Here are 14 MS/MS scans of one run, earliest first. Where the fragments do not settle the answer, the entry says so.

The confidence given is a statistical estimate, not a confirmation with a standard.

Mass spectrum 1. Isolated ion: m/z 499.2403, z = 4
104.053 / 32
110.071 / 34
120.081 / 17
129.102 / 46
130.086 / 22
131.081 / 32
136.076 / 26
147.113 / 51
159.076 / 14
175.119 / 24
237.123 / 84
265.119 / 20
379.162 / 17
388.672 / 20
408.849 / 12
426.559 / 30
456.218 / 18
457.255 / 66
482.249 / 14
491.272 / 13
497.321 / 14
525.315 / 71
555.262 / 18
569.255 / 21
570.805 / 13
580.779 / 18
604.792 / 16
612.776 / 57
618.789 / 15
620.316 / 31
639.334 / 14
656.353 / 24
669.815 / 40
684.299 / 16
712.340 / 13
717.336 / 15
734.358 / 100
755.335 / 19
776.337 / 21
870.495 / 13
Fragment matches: 104.053 -> imm(M), 110.071 -> imm(H), 175.119 -> y1, 388.672 -> y8++, 408.849 -> y12+++, 497.321 -> a5, 525.315 -> b5, 580.779 -> y12-CH4SO++, 612.776 -> y12++, 639.334 -> b6-NH3, 656.353 -> b6, 712.340 -> y8-CH4SO, 776.337 -> y8
Matches:
1. TRPVAMNPVDHPM[+15.9949]GGGEGR	good
Calculated mass: 1992.9258 Da
Observed mass: 1992.932 Da
Likely also present: TYNYPQGR/2 at m/z 499.74, with 265.119 -> b2, 379.162 -> b3, 457.255 -> y4, 620.316 -> y5, 734.358 -> y6

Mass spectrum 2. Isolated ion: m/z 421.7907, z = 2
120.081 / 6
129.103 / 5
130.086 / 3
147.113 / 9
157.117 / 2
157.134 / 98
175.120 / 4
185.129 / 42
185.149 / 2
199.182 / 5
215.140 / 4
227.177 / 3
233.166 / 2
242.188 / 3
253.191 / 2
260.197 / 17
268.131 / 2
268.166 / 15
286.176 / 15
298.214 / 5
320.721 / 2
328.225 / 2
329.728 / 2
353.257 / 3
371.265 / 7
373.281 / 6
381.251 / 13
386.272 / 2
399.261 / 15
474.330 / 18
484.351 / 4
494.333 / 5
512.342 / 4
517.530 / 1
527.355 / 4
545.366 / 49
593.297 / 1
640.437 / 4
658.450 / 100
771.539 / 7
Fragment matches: 129.103 -> y1-H2O, 130.086 -> y1-NH3, 147.113 -> y1, 157.134 -> a2, 185.129 -> b2, 199.182 -> internal-LL-CO, 215.140 -> internal-TI, 227.177 -> internal-LL, 242.188 -> y2-H2O, 260.197 -> y2, 268.166 -> internal-LAT-H2O, 286.176 -> internal-LAT, 298.214 -> b3, 320.721 -> y6-H2O++, 328.225 -> internal-TIL, 329.728 -> y6++, 373.281 -> y3, 386.272 -> y7++, 399.261 -> internal-LLAT, 474.330 -> y4, 527.355 -> y5-H2O, 545.366 -> y5, 640.437 -> y6-H2O, 658.450 -> y6, 771.539 -> y7
Matches:
1. ALLATILK	firm
Calculated mass: 841.5637 Da
Observed mass: 841.567 Da

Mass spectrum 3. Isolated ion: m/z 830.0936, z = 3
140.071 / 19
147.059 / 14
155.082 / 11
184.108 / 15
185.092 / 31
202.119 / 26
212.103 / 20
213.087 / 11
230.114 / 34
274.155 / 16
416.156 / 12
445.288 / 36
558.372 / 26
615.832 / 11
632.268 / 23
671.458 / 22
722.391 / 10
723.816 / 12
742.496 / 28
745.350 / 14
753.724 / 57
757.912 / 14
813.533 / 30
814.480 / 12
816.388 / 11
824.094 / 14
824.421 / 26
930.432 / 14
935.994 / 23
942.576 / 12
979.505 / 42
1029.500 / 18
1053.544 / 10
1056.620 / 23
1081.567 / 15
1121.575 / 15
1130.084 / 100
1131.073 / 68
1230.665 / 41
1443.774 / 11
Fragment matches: 155.082 -> internal-PG, 202.119 -> a2, 212.103 -> b2-H2O, 213.087 -> b2-NH3, 230.114 -> b2, 445.288 -> y4, 558.372 -> y5, 615.832 -> y11++, 671.458 -> y6, 722.391 -> y13++, 742.496 -> y7, 753.724 -> y22+++, 757.912 -> y14++, 813.533 -> y8, 824.094 -> prec-H2O+++, 824.421 -> prec-NH3+++, 935.994 -> y18++, 942.576 -> y9, 979.505 -> y19++, 1056.620 -> y10, 1081.567 -> y21++, 1121.575 -> y22-NH3++, 1130.084 -> y22++, 1230.665 -> y11, 1443.774 -> y13
Matches:
1. QTPGFSGADIANVC[+71.0371]NEAALIAARK	good
Observed mass: 2487.259 Da

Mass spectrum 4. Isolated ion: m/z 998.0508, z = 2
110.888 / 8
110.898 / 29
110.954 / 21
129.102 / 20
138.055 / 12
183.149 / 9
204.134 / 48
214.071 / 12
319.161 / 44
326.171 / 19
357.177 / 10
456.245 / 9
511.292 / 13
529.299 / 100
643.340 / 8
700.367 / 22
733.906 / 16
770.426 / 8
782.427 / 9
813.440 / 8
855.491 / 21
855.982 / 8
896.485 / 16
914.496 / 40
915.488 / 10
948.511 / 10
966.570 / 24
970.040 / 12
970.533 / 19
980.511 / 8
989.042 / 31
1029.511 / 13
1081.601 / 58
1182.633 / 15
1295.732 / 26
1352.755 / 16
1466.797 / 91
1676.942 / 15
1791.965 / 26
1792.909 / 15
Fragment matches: 129.102 -> a2, 204.134 -> y2, 319.161 -> y3, 326.171 -> internal-PID, 357.177 -> internal-GEGI, 456.245 -> b5, 511.292 -> y5-H2O, 529.299 -> y5, 643.340 -> y6, 700.367 -> y7, 733.906 -> b15++, 770.426 -> y15++, 782.427 -> b16++, 813.440 -> y8, 855.491 -> y17++, 896.485 -> b18++, 914.496 -> y9, 948.511 -> y19++, 966.570 -> b10, 989.042 -> prec-H2O++, 1029.511 -> y10, 1081.601 -> b11, 1295.732 -> b13, 1352.755 -> b14, 1466.797 -> b15, 1676.942 -> b17, 1791.965 -> b18
Matches:
1. VGEGIVGRVVDTLGNPIDGK	firm
Calculated mass: 1994.0797 Da
Observed mass: 1994.087 Da

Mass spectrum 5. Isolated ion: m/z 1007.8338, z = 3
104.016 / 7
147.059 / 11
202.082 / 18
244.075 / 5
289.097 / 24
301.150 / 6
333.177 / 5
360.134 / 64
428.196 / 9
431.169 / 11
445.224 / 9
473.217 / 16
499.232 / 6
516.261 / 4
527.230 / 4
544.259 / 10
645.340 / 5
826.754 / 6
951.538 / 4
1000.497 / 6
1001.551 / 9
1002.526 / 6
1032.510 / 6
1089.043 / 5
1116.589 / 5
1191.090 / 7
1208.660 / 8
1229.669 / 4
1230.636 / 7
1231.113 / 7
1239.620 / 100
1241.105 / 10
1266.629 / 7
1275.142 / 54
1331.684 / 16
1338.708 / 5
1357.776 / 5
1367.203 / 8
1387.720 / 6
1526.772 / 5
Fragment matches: 147.059 -> a1, 289.097 -> b2, 360.134 -> b3, 445.224 -> a4, 473.217 -> b4, 516.261 -> a5, 527.230 -> b5-NH3, 544.259 -> b5, 645.340 -> y5, 1001.551 -> y8, 1032.510 -> y17++, 1089.043 -> y18++, 1116.589 -> y9, 1191.090 -> y20++, 1229.669 -> y10, 1230.636 -> y21-H2O++, 1231.113 -> y21-NH3++, 1239.620 -> y21++, 1266.629 -> y22-NH3++, 1275.142 -> y22++, 1331.684 -> y23++, 1357.776 -> y11, 1367.203 -> y24++
Matches:
1. C[+71.0371]NAIAPGFIETEMTDKLDEKVVQGWR	good
Observed mass: 3020.480 Da

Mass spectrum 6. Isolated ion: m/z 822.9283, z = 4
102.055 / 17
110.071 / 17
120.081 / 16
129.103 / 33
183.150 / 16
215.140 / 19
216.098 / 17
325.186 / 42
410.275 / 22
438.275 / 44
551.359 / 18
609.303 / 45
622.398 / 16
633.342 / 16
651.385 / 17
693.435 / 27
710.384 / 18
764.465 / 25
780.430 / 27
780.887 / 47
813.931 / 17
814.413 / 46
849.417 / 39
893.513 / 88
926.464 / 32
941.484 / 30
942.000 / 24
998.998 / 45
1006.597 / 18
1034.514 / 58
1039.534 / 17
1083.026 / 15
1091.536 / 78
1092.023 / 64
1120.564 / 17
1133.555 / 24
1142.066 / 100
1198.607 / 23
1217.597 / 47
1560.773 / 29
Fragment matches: 102.055 -> imm(E), 110.071 -> imm(H), 120.081 -> imm(F), 129.103 -> y1-H2O, 183.150 -> a2, 215.140 -> internal-IT, 216.098 -> internal-TN, 325.186 -> b3, 410.275 -> a4, 438.275 -> b4, 551.359 -> b5, 622.398 -> b6, 693.435 -> b7, 710.384 -> y6, 764.465 -> b8, 780.887 -> y14++, 849.417 -> y15++, 893.513 -> b9, 926.464 -> y8, 941.484 -> y17++, 942.000 -> b19++, 998.998 -> y18++, 1006.597 -> b10, 1034.514 -> y19++, 1039.534 -> y9, 1083.026 -> y20-NH3++, 1091.536 -> y20++, 1133.555 -> y21-NH3++, 1142.066 -> y21++, 1198.607 -> y22++, 1560.773 -> y14
Matches:
1. IPNIIAAAEITNADAIHPGYGFLSENSKFSK	firm
Calculated mass: 3287.6826 Da
Observed mass: 3287.684 Da

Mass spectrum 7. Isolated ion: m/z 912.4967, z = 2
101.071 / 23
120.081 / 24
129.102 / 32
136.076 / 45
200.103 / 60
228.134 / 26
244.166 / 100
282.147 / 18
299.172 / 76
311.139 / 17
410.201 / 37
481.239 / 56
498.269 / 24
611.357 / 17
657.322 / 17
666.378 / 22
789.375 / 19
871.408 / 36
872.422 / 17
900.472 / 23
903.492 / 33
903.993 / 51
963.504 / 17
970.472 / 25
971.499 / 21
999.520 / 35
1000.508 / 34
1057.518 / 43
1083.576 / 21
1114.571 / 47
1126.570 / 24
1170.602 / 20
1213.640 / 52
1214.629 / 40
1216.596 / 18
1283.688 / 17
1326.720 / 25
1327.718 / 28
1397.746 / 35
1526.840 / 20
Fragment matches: 101.071 -> a1, 129.102 -> y1-H2O, 136.076 -> imm(Y), 200.103 -> b2, 228.134 -> internal-VQ, 244.166 -> y2, 282.147 -> b3-NH3, 299.172 -> b3, 410.201 -> b4-NH3, 481.239 -> b5-NH3, 498.269 -> b5, 611.357 -> b6, 666.378 -> y5, 900.472 -> y7, 903.492 -> prec-H2O++, 903.993 -> prec-H2O++ M+1, 1114.571 -> y9, 1213.640 -> y10, 1326.720 -> y11, 1327.718 -> y11 M+1
Matches:
1. QAVQALVDVYAHWVPK	firm
Calculated mass: 1822.9730 Da
Observed mass: 1822.979 Da

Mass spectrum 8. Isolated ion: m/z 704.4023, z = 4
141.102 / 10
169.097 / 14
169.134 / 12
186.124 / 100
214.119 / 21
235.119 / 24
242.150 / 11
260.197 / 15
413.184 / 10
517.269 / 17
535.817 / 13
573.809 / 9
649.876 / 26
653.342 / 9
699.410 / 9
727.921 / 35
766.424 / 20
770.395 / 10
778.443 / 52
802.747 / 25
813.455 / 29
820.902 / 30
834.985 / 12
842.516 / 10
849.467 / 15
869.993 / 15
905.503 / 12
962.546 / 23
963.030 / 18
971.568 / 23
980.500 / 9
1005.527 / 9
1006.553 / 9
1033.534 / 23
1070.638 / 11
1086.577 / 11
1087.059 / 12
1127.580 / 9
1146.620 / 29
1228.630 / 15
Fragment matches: 242.150 -> b2, 517.269 -> b9++, 535.817 -> y9++, 573.809 -> b10++, 649.876 -> y11++, 699.410 -> y12++, 727.921 -> y13++, 778.443 -> y14++, 834.985 -> y15++, 842.516 -> y7, 971.568 -> y8, 1033.534 -> b9, 1070.638 -> y9, 1146.620 -> b10
Matches:
1. LQVEHPVTELITGVDLVEQQIKVAR	good
Calculated mass: 2813.5651 Da
Observed mass: 2813.580 Da

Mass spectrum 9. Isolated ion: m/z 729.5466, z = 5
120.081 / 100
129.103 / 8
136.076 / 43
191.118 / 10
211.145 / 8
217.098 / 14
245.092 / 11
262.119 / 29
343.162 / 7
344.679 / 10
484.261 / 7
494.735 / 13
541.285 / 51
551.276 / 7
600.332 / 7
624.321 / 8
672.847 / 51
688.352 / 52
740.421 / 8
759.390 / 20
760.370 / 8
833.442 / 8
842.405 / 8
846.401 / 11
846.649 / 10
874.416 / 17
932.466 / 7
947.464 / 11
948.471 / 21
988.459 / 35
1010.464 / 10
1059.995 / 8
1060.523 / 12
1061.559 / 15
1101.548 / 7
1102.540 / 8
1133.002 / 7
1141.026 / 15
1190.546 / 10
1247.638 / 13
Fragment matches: 120.081 -> imm(F), 136.076 -> imm(Y), 245.092 -> b2-NH3, 262.119 -> b2, 343.162 -> internal-IND, 344.679 -> y6++, 484.261 -> y4, 494.735 -> y9++, 541.285 -> y5, 551.276 -> y10++, 688.352 -> y6, 759.390 -> y7, 874.416 -> y8, 932.466 -> y17++, 988.459 -> y9, 1101.548 -> y10, 1141.026 -> b21++, 1190.546 -> b22++
Matches:
1. FNAEEEKGGDDFAEQLSKLGDVYINDAFGTAHR	good
Calculated mass: 3642.6863 Da
Observed mass: 3642.697 Da

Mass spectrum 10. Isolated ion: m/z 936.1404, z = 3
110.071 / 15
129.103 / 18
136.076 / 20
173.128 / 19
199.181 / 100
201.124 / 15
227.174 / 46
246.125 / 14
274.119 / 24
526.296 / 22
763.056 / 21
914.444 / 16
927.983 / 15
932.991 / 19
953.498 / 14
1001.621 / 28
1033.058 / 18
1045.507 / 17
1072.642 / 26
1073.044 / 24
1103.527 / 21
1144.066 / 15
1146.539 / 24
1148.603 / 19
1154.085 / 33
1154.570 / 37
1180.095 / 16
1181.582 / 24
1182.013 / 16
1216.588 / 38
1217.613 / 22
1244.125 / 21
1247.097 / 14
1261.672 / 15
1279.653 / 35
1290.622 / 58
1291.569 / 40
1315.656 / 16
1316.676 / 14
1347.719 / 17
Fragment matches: 110.071 -> imm(H), 136.076 -> imm(Y), 199.181 -> a2, 201.124 -> y2-H2O, 227.174 -> b2, 526.296 -> y5, 953.498 -> y9, 1247.097 -> y22++, 1290.622 -> y23++
Matches:
1. IISWYDNEAGYSNKLVDLAQHVASL	tentative
Observed mass: 2805.399 Da

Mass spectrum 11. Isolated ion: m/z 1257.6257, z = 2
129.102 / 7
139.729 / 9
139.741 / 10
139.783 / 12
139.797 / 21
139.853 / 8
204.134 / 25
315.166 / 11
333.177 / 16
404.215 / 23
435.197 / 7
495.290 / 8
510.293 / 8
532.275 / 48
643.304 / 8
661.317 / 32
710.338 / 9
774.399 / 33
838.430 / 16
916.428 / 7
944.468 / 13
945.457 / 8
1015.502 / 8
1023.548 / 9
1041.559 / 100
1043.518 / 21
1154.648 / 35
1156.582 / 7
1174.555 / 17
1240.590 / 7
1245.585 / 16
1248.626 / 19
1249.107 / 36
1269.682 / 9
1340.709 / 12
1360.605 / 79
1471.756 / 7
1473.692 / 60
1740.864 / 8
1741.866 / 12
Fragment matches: 129.102 -> y1-H2O, 204.134 -> y2, 315.166 -> y3-H2O, 333.177 -> y3, 404.215 -> y4, 435.197 -> b3, 510.293 -> internal-PGIIE, 532.275 -> y6, 643.304 -> y7-H2O, 661.317 -> y7, 710.338 -> b5, 774.399 -> y8, 1023.548 -> y11-H2O, 1041.559 -> y11, 1154.648 -> y12, 1174.555 -> b9, 1245.585 -> b10, 1248.626 -> prec-H2O++, 1249.107 -> prec-NH3++, 1269.682 -> y13, 1340.709 -> y14, 1360.605 -> b11, 1471.756 -> y15, 1473.692 -> b12, 1740.864 -> b15, 1741.866 -> b15 M+1
Matches:
1. YRDFQSFVMADIPGIIEGAAEGK	firm
Calculated mass: 2513.2261 Da
Observed mass: 2513.237 Da

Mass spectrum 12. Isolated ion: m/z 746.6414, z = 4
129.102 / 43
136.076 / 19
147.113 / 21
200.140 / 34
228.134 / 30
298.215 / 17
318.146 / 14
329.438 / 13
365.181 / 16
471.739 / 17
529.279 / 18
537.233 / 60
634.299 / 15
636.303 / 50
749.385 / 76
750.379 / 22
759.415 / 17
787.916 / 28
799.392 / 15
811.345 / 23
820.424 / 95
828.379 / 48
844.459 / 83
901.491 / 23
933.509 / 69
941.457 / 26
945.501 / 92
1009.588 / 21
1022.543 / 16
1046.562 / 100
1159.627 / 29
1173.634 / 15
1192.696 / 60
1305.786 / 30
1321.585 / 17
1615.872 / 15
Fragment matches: 129.102 -> y1-H2O, 147.113 -> y1, 200.140 -> a2, 228.134 -> b2, 759.415 -> y14++, 787.916 -> y15++, 811.345 -> b7-NH3, 828.379 -> b7, 844.459 -> y16++, 941.457 -> b8, 945.501 -> y9, 1046.562 -> y10, 1159.627 -> y11
Matches:
1. NLNEVEEIAGNIIGMNLITPQTSAEGKK	good
Calculated mass: 2982.5332 Da
Observed mass: 2982.536 Da

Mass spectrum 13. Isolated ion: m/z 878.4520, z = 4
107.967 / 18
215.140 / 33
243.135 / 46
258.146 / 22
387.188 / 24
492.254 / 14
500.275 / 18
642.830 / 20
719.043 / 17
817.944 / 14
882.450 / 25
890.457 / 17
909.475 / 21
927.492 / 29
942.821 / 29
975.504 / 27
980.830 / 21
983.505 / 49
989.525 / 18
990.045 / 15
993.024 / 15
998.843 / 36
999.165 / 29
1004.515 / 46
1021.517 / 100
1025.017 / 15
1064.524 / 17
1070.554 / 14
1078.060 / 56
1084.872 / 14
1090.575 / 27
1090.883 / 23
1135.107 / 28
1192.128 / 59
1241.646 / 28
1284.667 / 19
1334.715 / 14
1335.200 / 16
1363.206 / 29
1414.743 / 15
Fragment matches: 215.140 -> a2, 243.135 -> b2, 258.146 -> internal-EK, 387.188 -> internal-ETGV, 492.254 -> y8++, 500.275 -> b5, 642.830 -> y11++, 719.043 -> y20+++, 882.450 -> y7, 890.457 -> y16-NH3++, 927.492 -> y17++, 942.821 -> y27+++, 980.830 -> y28+++, 983.505 -> y8, 989.525 -> y19-CH4SO++, 993.024 -> y18++, 1004.515 -> y29+++, 1021.517 -> y19++, 1078.060 -> y20++, 1192.128 -> y22++, 1241.646 -> y23++, 1284.667 -> y11, 1363.206 -> y26++
Matches:
1. IETGVANTGDAVDIIGMGAEKLASTITGVEM[+15.9949]FRK	good
Calculated mass: 3509.7746 Da
Observed mass: 3509.779 Da

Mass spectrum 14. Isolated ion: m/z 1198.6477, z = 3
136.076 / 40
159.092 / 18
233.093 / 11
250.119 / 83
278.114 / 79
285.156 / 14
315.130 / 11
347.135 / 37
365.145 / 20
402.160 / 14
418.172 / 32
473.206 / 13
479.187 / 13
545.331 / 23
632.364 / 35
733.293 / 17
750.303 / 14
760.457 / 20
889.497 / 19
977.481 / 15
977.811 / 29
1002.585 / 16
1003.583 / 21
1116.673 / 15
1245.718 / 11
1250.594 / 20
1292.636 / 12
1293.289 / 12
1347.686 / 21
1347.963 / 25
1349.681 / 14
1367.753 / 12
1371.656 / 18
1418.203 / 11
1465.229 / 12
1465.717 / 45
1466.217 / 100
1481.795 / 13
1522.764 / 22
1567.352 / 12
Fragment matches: 136.076 -> imm(Y), 1367.753 -> y25++, 1481.795 -> y27++
Matches:
1. TVNFGIDLGTTNSLIAKYENGLLEVFKNPIGQK	speculative
Observed mass: 3592.921 Da

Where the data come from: The study's record names Cellulophaga lytica and Pseudosulfitobacter pseudonitzschiae. Conditions of this sample: material: cells from agar colonies; medium: RMAR agar (1.2% agar). The digesting enzyme was trypsin. Fragment spectra were generated by HCD and measured on Orbitrap Exploris 480.